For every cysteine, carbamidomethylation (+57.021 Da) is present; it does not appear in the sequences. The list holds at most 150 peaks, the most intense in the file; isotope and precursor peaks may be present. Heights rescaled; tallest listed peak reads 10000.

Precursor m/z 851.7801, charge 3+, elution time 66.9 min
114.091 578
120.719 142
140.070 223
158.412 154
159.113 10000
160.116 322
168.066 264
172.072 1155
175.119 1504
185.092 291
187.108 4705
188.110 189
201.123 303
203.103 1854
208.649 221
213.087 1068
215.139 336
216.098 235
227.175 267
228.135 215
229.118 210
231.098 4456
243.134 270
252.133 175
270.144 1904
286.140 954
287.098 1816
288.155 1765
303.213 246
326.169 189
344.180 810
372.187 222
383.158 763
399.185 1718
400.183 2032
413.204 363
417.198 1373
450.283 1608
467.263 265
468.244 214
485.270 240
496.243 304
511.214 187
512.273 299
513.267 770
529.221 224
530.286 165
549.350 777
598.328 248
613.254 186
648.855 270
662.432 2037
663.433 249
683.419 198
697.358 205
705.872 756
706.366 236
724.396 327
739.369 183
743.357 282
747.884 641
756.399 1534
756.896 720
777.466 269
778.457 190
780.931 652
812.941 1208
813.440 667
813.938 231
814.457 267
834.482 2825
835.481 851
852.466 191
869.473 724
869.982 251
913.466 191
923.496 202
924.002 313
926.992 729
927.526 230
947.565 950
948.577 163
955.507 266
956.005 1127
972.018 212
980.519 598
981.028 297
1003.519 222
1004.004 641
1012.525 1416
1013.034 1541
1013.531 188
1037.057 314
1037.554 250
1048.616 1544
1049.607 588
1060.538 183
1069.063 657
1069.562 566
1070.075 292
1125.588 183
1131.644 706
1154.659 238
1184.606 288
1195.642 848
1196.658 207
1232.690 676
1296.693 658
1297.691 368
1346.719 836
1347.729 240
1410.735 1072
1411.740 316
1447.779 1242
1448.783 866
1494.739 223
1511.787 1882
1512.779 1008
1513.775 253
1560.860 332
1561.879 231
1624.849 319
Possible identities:
1. SVTELNGDIITNTM(+15.99)TLGDIVFKR [very high]
Mods: oxidation on M14 | Formula: C110H185N29O38S | Calculated monoisotopic mass: 2552.3156 Da | Precursor error: +1.1 ppm | Share of listed intensity explained: 83% | Backbone bonds with an ion: 21 of 22 | Neutral mass: 2552.318 Da
Assigned peaks:
- a2+, 159.113
- a2+ M+1, 160.116
- internal-NG, 172.072
- y1+, 175.119
- b2+, 187.108
- b2+ M+1, 188.110
- internal-VT, 201.123
- internal-TE-CO, 203.103
- internal-TE-H2O, 213.087
- internal-IT, 215.139
- internal-TN, 216.098
- internal-II, 227.175
- internal-LN, 228.135
- internal-DI, 229.118
- internal-TE, 231.098
- internal-EL, 243.134
- b3-H2O+, 270.144
- internal-GDI, 286.140
- internal-NGD, 287.098
- b3+, 288.155
- y2+, 303.213
- internal-TEL-H2O, 326.169
- internal-TEL, 344.180
- b4-H2O+, 399.185
- internal-LNGD, 400.183
- b4+, 417.198
- y3+, 450.283
- b5-H2O+, 512.273
- b5+, 530.286
- y4+, 549.350
- y10++, 598.328
- y11++, 648.855
- y5+, 662.432
- y5+ M+1, 663.433
- y12-NH3++, 697.358
- y12++, 705.872
- y13-CH4SO++, 724.396
- y13-NH3++, 747.884
- y13++, 756.399
- y13++ M+1, 756.896
- y6+, 777.466
- y14++, 812.941
- y14++ M+1, 813.440
- y14++ M+2, 813.938
- y7+, 834.482
- y7+ M+1, 835.481
- y15++, 869.473
- y15++ M+1, 869.982
- y16++, 926.992
- y8+, 947.565
- y17++, 955.507
- y18-H2O++, 1003.519
- y18-NH3++, 1004.004
- y18++, 1012.525
- y18++ M+1, 1013.034
- y18++ M+2, 1013.531
- y9+, 1048.616
- y19++, 1069.063
- y19++ M+1, 1069.562
- b11-H2O+, 1125.588
- y10-CH4SO+, 1131.644
- y10+, 1195.642
- y11+, 1296.693
- y11+ M+1, 1297.691
- y12+, 1410.735
- y12+ M+1, 1411.740
- y13-CH4SO+, 1447.779
- y13-CH4SO+ M+1, 1448.783
- y13-NH3+, 1494.739
- y13+, 1511.787
- y13+ M+1, 1512.779
- y13+ M+2, 1513.775
- y14+, 1624.849

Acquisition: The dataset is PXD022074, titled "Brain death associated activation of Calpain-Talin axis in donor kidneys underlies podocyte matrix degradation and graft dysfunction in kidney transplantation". Sample from Homo sapiens. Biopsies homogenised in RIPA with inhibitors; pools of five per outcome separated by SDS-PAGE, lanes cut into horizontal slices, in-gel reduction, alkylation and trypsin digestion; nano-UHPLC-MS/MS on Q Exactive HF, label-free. Recorded for this sample: run type: fraction series; material: kidney cortex biopsy, pooled; fraction: gel slice 23. Proteolysis: trypsin. Acquisition was done on Q Exactive HF.